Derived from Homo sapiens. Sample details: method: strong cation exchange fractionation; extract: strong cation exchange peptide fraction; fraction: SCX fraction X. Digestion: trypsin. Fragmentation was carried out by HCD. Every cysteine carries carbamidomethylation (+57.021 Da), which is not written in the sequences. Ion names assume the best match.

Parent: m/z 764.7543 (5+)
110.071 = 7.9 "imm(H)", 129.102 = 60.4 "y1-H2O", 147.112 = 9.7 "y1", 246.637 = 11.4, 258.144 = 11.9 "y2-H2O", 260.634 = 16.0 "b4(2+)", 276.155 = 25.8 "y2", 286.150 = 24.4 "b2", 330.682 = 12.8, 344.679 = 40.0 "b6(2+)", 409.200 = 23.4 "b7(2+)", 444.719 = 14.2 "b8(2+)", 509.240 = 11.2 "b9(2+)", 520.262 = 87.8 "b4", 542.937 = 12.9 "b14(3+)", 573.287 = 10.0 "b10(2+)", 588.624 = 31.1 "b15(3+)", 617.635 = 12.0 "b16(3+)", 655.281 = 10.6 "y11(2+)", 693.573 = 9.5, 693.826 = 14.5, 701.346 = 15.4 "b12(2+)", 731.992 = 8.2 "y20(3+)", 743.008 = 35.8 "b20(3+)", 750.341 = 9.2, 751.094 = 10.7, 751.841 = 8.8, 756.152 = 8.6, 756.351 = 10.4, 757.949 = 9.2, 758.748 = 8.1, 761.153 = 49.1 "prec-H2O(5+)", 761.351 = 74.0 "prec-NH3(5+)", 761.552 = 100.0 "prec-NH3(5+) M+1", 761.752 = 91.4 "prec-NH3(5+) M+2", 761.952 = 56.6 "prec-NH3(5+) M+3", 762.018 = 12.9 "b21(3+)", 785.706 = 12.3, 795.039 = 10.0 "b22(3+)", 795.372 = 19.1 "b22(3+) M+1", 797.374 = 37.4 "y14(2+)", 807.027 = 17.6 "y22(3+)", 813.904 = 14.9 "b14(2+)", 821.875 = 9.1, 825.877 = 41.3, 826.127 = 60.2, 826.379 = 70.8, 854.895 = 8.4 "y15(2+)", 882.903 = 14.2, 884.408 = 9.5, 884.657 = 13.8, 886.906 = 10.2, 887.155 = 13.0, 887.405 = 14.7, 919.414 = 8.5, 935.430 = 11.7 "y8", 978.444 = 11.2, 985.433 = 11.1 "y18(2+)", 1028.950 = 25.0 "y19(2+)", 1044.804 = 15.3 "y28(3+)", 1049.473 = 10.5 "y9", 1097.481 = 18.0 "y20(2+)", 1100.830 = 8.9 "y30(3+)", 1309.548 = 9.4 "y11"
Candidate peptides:
1) REPHPAEAEKQQPQHSSSSN[+0.9840]GVKMENDESAKEEK - firm
PTMs: deamidation on N20
Formula: C155H247N49O62S
Calculated monoisotopic mass: 3818.7402 Da
Explained intensity: 73%
Bond coverage: 20 of 33
Source protein: Myelin expression factor 2 (MYEF2, Q9P2K5)
Location: 31-64
Organism: Homo sapiens
Precursor neutral mass: 3818.735 Da